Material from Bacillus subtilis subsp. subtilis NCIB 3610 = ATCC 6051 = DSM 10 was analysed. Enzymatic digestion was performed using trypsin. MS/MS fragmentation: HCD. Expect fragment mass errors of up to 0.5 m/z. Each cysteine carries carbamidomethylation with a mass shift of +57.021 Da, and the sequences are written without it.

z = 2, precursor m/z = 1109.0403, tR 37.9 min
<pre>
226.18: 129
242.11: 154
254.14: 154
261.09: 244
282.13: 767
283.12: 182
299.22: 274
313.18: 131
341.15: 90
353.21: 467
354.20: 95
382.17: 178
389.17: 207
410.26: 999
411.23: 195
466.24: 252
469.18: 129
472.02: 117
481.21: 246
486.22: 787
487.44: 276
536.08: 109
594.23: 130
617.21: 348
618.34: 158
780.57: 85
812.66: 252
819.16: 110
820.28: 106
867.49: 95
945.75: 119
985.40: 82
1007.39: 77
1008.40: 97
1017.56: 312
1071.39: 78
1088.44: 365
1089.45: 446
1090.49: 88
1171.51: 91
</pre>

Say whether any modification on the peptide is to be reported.
Yes, oxidation on M10.

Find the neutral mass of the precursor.
Using (m/z − 1.00728) × 2, the mass is 2216.066 Da.

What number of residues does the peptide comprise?
It contains 20 residues.

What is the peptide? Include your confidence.
AIPAIQPYQM(+15.99)PTASDMPQNK (near certain)

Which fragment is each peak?
m/z 254.14: a3
m/z 261.09: y2
m/z 282.13: b3
m/z 353.21: b4
m/z 354.20: b4 iso1
m/z 389.17: y3
m/z 466.24: b5
m/z 469.18: y4-NH3
m/z 486.22: y4
m/z 594.23: b6
m/z 617.21: y5
m/z 867.49: y15-H2O^2+
m/z 1071.39: y10-NH3
m/z 1088.44: y10

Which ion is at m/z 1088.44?
You are looking at y10 at m/z 1088.44, which corresponds to the last 10 residues (PTASDMPQNK), charge 1+.